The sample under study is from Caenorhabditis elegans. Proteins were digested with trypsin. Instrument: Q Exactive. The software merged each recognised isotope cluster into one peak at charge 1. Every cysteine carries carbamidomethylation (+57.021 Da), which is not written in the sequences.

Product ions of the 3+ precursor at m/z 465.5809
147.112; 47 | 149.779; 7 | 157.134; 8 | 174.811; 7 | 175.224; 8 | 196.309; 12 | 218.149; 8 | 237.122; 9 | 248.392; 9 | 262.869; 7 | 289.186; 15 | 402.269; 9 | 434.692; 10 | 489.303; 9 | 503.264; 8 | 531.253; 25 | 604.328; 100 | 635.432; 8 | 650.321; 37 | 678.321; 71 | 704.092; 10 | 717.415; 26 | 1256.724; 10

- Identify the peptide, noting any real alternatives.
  {"ERGTSFLDSLAAK": "99%"}

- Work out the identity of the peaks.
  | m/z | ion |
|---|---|
| 147.112 | y1 |
| 218.149 | y2 |
| 289.186 | y3 |
| 402.269 | y4 |
| 489.303 | y5 |
| 531.253 | b5 |
| 604.328 | y6 |
| 650.321 | a6 |
| 678.321 | b6 |
| 717.415 | y7 |

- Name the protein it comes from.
  J domain-containing protein (dnj-23, Q22751), residues 218 to 230.

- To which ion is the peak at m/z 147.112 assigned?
  Assignment for m/z 147.112: y1, i.e. the last residue (K), charge 1+.

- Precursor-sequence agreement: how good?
  A theoretical m/z of 465.5807 puts the error at +0.5 ppm.

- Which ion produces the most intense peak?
  m/z 604.328 is identified as y6, representing the last 6 residues (DSLAAK), charge 1+.